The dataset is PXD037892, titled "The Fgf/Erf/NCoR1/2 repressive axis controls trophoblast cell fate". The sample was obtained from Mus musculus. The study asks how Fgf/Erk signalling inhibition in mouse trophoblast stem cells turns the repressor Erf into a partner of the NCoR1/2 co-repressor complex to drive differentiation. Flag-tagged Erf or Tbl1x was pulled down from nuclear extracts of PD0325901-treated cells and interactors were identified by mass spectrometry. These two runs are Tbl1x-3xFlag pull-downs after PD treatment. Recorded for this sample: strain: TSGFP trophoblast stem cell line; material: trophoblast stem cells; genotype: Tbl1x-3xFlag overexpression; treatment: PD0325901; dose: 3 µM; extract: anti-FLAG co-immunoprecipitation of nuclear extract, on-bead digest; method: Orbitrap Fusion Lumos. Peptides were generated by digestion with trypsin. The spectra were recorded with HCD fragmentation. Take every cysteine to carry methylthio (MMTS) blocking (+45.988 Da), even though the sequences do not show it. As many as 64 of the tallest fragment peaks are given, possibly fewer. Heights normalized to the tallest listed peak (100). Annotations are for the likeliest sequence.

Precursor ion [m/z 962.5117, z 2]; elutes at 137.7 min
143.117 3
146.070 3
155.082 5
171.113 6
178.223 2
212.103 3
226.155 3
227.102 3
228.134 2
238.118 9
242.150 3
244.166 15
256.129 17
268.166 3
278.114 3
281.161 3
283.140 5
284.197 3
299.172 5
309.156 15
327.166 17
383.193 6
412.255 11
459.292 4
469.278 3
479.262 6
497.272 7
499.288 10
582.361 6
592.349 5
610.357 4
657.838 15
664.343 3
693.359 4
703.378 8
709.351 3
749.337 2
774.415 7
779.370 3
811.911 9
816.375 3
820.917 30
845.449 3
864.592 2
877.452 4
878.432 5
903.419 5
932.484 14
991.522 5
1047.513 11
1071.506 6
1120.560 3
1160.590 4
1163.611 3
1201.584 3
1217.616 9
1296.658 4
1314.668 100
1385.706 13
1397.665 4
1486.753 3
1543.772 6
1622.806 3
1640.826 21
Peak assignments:
y2	244.166
y4	412.255
y5	499.288
y7	703.378
y8	774.415
y9	845.449
y10	932.484
y11	1047.513
y12	1160.590
y13	1217.616
y14	1314.668
y14++	657.838
y15	1385.706
y15++	693.359
y16	1486.753
y17	1543.772
y18	1640.826
y18++	820.917
y19++	877.452
b2	171.113
b3	284.197
b7	610.357
y2-H2O	226.155
y14-H2O	1296.658
y18-H2O	1622.806
y18-H2O++	811.911
b7-H2O	592.349
a2	143.117
a7	582.361
int PG	155.082
int PGT-H2O	238.118
int PGT	256.129
int LPG	268.166
int PGTA	327.166
int PGLD	383.193
Top hit: GLLPGTAPGLDSAAGFSPAPK
P(correct): 99%
Other possibilities: none close
Elemental formula: C87H138N22O27
Precursor mass error: -0.7 ppm
Backbone bonds with an ion: 16 of 20
Organism: Mus musculus
Residues the ladder does not order: G1-L2, G15-F16, P18-A19, P20-K21